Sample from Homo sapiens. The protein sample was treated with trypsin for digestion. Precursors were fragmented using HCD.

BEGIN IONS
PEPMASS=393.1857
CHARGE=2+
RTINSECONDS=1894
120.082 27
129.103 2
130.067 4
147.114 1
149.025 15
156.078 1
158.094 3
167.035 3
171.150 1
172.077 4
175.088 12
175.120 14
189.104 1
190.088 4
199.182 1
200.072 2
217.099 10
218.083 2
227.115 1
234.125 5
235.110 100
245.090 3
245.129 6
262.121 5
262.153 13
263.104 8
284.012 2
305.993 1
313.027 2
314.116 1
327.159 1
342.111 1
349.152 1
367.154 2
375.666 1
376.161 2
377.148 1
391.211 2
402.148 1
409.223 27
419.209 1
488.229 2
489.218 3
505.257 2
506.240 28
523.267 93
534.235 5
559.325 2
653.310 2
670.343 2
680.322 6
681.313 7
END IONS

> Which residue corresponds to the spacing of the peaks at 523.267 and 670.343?
The spacing comes out at 147.076. That corresponds to phenylalanine (F), residue mass 147.068.

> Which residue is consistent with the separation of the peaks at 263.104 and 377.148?
Gap: 114.044 | Match: asparagine (N) | Residue mass: 114.043

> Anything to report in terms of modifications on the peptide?
None.

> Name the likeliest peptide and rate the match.
DFNFSR
How sure: high, 98%

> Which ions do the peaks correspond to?
ion	m/z
immonium F	120.08
y1-NH3	158.09
y1	175.12
internal-FN-CO	234.13
a2	235.11
y2-NH3	245.13
internal-FN	262.12
y2	262.15
b2	263.10
y5-NH3++	327.16
a3	349.15
b3	377.15
y3-H2O	391.21
y3	409.22
y4-H2O	505.26
y4-NH3	506.24
y4	523.27
y5-NH3	653.31
y5	670.34